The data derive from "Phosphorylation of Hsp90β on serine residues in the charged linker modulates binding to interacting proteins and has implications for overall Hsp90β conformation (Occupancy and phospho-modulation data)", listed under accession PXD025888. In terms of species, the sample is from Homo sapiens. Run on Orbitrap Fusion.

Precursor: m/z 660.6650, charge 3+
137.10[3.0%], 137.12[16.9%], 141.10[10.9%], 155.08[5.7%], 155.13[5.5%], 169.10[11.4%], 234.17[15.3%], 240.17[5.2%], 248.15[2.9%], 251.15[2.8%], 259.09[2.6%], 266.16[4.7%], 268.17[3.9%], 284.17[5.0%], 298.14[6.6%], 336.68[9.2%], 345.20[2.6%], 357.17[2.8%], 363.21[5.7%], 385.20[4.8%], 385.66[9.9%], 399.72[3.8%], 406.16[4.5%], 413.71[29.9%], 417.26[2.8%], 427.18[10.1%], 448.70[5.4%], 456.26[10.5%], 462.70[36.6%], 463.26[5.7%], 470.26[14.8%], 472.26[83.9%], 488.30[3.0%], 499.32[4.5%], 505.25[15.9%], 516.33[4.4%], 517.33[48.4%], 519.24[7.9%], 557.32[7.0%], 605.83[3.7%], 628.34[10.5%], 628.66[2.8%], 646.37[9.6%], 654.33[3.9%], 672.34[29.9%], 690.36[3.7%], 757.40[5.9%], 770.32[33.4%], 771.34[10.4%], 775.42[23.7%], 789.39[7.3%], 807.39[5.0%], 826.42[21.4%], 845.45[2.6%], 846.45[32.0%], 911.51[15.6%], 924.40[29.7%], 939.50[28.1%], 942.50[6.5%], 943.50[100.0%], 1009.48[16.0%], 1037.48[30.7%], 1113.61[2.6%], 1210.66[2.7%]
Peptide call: IHR[Label:13C(6)15N(4)]AS[Phospho]DPGLPAEEPK[Label:13C(6)15N(2)]EK[Label:13C(6)15N(2)] - 99%
Mods: a heavy SILAC label on R3, phosphorylation on S5, a heavy SILAC label on K15 and a heavy SILAC label on K17; Calculated monoisotopic mass: 1978.9724 Da; Precursor mass error: +0.4 ppm; Cleavages seen: 13 of 16; Precursor neutral mass: 1978.973 Da; Order not shown by the fragments: I1-H2, S5-D6, P14-K15
Peak identities:
- 137.12: y1-H2O
- 141.10: int PA-CO
- 155.08: int PG
- 155.13: y1
- 169.10: int PA
- 234.17: int PK[Label:13C(6)15N(2)]
- 251.15: b2
- 259.09: int EE
- 266.16: y2-H2O
- 268.17: int PGL
- 284.17: y2
- 298.14: int PAE
- 336.68: b6-H3PO4²⁺
- 345.20: int EPK[Label:13C(6)15N(2)]-H2O
- 363.21: int EPK[Label:13C(6)15N(2)]
- 385.20: b7-H3PO4²⁺
- 385.66: b6²⁺
- 413.71: b8-H3PO4²⁺
- 417.26: b3
- 427.18: int PAEE
- 462.70: b8²⁺
- 470.26: b9-H3PO4²⁺
- 472.26: y8²⁺
- 488.30: b4
- 499.32: y4-H2O
- 517.33: y4
- 519.24: b9²⁺
- 605.83: y11²⁺
- 646.37: y5
- 672.34: b6-H3PO4
- 757.40: y6-H2O
- 770.32: b6
- 771.34: b6 13C
- 775.42: y6
- 826.42: b8-H3PO4
- 846.45: y7
- 924.40: b8
- 939.50: b9-H3PO4
- 943.50: y8
- 1009.48: a9
- 1037.48: b9
- 1113.61: y10
- 1210.66: y11